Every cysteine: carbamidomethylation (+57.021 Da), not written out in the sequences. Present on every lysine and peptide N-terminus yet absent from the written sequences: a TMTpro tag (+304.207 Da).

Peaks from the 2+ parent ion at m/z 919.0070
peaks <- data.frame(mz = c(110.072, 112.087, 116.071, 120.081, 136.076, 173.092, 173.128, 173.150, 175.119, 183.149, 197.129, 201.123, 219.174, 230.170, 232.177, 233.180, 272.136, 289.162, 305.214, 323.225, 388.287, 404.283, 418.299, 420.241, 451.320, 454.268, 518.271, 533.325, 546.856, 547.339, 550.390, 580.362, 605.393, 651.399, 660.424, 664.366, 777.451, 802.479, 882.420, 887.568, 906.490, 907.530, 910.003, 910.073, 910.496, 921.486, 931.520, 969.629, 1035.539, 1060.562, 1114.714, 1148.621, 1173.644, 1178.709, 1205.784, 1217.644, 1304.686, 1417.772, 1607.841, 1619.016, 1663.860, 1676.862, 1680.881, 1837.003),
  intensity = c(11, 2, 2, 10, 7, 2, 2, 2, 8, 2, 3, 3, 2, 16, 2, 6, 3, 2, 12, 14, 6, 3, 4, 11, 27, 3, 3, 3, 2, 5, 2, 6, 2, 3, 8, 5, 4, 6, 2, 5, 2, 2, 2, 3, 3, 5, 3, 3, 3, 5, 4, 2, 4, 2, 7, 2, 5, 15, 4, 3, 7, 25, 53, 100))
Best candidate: DIMLEELSLLSNR
Assignment confidence: 99%
Modifications: only the fixed ones | Elemental formula: C73[13C]7H138N18[15N]2O26S | Monoisotopic mass: 1835.9987 Da | Share of listed intensity explained: 41% | Source protein: Myozenin-2 (MYOZ2, A0A9F2R268) | Residues the ladder does not order: S8-S11
Assignments:
112.087,Imm-R-NH3
175.119,y1+
272.136,y2-NH3+
289.162,y2+
305.214,tag ion
420.241,b1+
533.325,b2+
664.366,b3+
777.451,b4+
802.479,y7+
906.490,b5+
910.003,prec-H2O++
910.496,prec-NH3++
931.520,y8+
1035.539,b6+
1060.562,y9+
1148.621,b7+
1173.644,y10+
1217.644,b8-H2O+
1304.686,y11+
1417.772,y12+
1837.003,prec+

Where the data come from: Derived from Python bivittatus. Sample details: material: heart ventricle tissue; mixed: pooled feeding timepoints (TMT multiplex). Protease for the digest: trypsin. These spectra were measured on Q Exactive HF-X. Peaks come from MaxQuant's processed lists, in which most multiply charged fragments are given as 1+.